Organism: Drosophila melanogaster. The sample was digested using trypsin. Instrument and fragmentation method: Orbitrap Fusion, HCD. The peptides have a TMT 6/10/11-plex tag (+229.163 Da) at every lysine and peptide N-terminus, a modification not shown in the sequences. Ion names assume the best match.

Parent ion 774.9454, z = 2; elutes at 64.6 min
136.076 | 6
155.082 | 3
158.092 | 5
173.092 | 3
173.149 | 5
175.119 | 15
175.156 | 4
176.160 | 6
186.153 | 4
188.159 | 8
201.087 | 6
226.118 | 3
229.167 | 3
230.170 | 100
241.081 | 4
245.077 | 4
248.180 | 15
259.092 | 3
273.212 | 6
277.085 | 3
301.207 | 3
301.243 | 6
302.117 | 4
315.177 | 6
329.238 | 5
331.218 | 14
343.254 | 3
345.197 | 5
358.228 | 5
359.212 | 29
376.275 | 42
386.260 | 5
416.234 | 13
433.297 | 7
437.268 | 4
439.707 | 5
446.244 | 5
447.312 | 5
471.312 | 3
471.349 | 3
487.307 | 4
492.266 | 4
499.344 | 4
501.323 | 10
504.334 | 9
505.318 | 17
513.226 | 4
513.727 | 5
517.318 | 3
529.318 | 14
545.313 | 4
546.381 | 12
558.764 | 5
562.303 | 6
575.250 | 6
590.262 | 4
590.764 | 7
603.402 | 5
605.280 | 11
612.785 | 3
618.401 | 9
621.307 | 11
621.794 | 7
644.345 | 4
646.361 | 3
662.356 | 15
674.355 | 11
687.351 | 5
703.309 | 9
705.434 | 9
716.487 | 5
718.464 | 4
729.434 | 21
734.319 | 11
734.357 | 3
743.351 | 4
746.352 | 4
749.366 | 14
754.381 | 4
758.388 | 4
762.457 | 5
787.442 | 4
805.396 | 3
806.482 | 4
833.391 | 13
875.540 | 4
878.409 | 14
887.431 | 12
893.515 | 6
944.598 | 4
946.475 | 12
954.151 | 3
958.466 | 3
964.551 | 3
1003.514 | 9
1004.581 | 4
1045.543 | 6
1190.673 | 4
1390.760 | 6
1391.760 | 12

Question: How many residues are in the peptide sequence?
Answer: Number of residues: 10.

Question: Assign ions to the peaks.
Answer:
| m/z | ion |
|---|---|
| 230.170 | cleaved tag |
| 376.275 | y1 |
| 359.212 | b1 |
| 331.218 | a1 |
| 546.381 | y3 |
| 674.355 | b4 |
| 1003.514 | b7 |
| 433.297 | y2 |
| 446.244 | b2 |
| 762.457 | y5 |
| 875.540 | y6 |
| 1190.673 | y9 |
| 787.442 | b5 |
| 545.313 | b3 |
| 1004.581 | y7 |
| 517.318 | a3 |
| 646.361 | a4 |

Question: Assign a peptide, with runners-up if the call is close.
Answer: ESVEITDLGK
ID confidence: highly likely, 95%
Competing matches: none found

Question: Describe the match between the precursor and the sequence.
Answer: m/z (calc) = 774.9479; error = -3.2 ppm.